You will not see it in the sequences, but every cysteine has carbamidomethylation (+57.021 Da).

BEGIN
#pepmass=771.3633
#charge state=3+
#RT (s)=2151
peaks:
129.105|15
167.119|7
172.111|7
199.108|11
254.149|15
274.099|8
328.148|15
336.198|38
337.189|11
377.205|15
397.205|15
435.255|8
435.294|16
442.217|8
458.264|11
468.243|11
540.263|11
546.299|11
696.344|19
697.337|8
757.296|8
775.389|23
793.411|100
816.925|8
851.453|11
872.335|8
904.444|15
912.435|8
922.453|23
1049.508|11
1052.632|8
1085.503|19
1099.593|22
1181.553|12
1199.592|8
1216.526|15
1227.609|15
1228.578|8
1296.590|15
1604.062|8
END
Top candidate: VVHVVTSEM[Oxidation]DNYEPGVYTEK, 90%
Formula: C101H154N24O36S
Theoretical neutral mass: 2311.0678 Da
Bonds covered: 8 of 19
Peak labels: 377.21 is y3 | 540.26 is y4 | 696.34 is y6 | 793.41 is y7 | 397.21 is y7^2+ | 922.45 is y8 | 1085.50 is y9 | 336.20 is b3 | 851.45 is b8 | 775.39 is y7-H2O | 904.44 is y8-H2O | 1181.55 is y10-H2O | 1296.59 is y11-H2O | 254.15 is internal PGV

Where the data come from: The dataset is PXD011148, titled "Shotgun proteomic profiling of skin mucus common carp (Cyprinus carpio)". The sample analysed here came from Cyprinus carpio. Enzyme: trypsin. Data acquired on TripleTOF 5600.